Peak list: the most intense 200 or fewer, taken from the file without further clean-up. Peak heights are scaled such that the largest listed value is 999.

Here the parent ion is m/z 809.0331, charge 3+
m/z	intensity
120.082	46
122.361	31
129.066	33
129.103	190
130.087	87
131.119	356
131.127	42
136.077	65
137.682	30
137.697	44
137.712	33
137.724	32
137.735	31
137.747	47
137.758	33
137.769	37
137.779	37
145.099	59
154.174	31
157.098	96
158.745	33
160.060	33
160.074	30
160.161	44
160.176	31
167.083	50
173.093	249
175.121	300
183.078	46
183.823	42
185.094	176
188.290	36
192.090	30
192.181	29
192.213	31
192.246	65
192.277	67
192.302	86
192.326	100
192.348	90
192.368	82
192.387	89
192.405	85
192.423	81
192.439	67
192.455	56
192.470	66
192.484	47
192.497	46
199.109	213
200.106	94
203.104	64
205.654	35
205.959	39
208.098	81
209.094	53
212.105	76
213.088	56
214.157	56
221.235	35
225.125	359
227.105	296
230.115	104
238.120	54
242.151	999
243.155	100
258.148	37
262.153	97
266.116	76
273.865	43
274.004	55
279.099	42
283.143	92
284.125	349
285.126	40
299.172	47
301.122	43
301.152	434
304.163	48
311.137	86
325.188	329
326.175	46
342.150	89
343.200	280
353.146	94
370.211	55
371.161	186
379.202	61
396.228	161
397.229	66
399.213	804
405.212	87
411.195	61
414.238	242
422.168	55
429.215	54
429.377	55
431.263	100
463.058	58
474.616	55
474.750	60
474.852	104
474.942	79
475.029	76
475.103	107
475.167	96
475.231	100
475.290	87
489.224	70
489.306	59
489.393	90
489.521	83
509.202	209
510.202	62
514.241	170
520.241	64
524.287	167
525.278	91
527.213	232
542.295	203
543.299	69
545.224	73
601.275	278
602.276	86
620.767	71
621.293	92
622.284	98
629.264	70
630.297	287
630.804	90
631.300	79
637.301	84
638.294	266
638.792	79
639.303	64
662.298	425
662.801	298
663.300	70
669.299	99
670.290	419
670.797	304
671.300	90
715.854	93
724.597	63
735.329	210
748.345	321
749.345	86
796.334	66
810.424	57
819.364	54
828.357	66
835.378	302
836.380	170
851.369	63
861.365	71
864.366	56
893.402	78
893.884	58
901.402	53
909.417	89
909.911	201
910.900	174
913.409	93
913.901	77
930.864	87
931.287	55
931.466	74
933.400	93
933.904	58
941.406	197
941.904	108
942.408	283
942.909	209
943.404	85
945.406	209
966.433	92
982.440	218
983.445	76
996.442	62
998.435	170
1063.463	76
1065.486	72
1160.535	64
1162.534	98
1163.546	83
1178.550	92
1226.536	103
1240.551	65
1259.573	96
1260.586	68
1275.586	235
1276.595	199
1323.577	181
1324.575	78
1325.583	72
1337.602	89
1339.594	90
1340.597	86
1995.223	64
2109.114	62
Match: LQTAQP(+15.99)EGSSSPPM(+15.99)FSFSDHSR, 50% or LQTAQPEGSSSP(+15.99)PM(+15.99)FSFSDHSR, 10% or LQTAQP(+15.99)EGSSSPP(+15.99)MFSFSDHSR, 5%
Observed mass: 2424.077 Da
Fragment annotation (top candidate): 242.151 is b2, 399.213 is y3, 301.152 is int QTA, 662.298 is y11²⁺, 225.125 is b2-NH3, 325.188 is b3-H2O, 748.345 is y6, 835.378 is y7, 175.121 is y1, 662.801 is y11²⁺ 13C, 630.297 is y11-CH4SO²⁺, 942.408 is y17²⁺, 343.200 is b3, 601.275 is y5, 414.238 is b4, 982.440 is y8, 942.909 is y17²⁺ 13C, 542.295 is b5, 371.161 is int QP(+15.99)E, 1323.577 is y11, 836.380 is y7 13C, 514.241 is y4, 524.287 is b5-H2O, 396.228 is b4-H2O, 1226.536 is y10, 243.155 is b2 13C, 1162.534 is y10-CH4SO, 262.153 is y2, 353.146 is int QP(+15.99)E-H2O, 933.400 is y17-H2O²⁺, 283.143 is int QTA-H2O, 630.804 is y11-CH4SO²⁺ 13C, 342.150 is int PPM(+15.99), 602.276 is y5 13C, 749.345 is y6 13C, 943.404 is y17²⁺ 13C2, 1163.546 is y10-CH4SO 13C, 1324.575 is y11 13C, 983.445 is y8 13C, 1065.486 is y9-CH4SO, 1325.583 is y11 13C2, 489.224 is int PPM(+15.99)F, 663.300 is y11²⁺ 13C2, 543.299 is b5 13C, 397.229 is b4-H2O 13C, 933.904 is y17-H2O²⁺ 13C, 214.157 is a2, 429.215 is int QTAQ, 326.175 is b3-NH3, 120.082 is imm F

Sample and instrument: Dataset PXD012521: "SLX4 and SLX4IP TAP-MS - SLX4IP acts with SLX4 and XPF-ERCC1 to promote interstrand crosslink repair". Taxonomy: Homo sapiens. Conditions of this sample: strain: HEK293T; material: cells; treatment: untreated; extract: tandem affinity purification (streptavidin and S-protein beads). Peptides were produced with trypsin as the protease. These are HCD spectra acquired on Q Exactive.